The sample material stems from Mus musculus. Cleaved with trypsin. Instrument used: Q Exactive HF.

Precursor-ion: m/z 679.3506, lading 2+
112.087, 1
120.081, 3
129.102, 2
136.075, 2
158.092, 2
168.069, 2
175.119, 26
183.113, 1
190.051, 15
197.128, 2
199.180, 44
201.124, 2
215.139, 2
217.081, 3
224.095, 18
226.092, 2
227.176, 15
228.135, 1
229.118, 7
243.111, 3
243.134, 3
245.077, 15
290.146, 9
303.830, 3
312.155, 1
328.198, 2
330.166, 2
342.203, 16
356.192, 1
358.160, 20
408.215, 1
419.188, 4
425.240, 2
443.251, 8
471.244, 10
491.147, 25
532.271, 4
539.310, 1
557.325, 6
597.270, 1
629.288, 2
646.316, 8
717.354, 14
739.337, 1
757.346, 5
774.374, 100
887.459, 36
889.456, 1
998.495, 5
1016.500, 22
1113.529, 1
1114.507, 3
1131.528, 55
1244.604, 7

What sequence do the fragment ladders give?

Neutral precursor mass: 1356.687 Da, from m/z 679.3506 at charge 2+.

y ladder from the C-terminus, baseline water + proton = 19.018:
y1 175.119: +156.101 = R
y2 290.146: +115.027 = D
y3 419.188: +129.042 = E
y4 532.271: +113.083 = L/I
y5 646.316: +114.045 = N
y6 717.354: +71.038 = A
y7 774.374: +57.020 = G
y8 887.459: +113.085 = L/I
y9 1016.500: +129.041 = E
y10 1131.528: +115.028 = D
y11 1244.604: +113.076 = L/I
Last y ion to whole peptide (MH+): 113.09 = L/I

b ladder as read from the N-terminus, with a proton (1.007) as the base:
b2 227.176: +226.169 = tentatively L/I + L/I
b3 342.203: +115.027 = D
b4 471.244: +129.041 = E

The matching peptide is ILDEIGANIEDR; 1356.689 Da is its calculated mass. Telling L from I takes more than these masses.

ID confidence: very high
Fragment assignments: Imm-R-NH3 at 112.087 | y1-NH3 at 158.092 | y1 at 175.119 | a2 at 199.180 | internal LD-CO at 201.124 | internal EI-CO at 215.139 | internal DE-CO at 217.081 | b2 at 227.176 | internal NI at 228.135 | internal LD at 229.118 | internal GAN at 243.111 | internal EI at 243.134 | internal DE at 245.077 | y2 at 290.146 | b3 at 342.203 | internal IGAN at 356.192 | internal LDE at 358.160 | y3 at 419.188 | a4 at 443.251 | b4 at 471.244 | y4 at 532.271 | y5-NH3 at 629.288 | y5 at 646.316 | y6 at 717.354 | y7-NH3 at 757.346 | y7 at 774.374 | y8 at 887.459 | y9-H2O at 998.495 | y9 at 1016.500 | y10-NH3 at 1114.507 | y10 at 1131.528 | y11 at 1244.604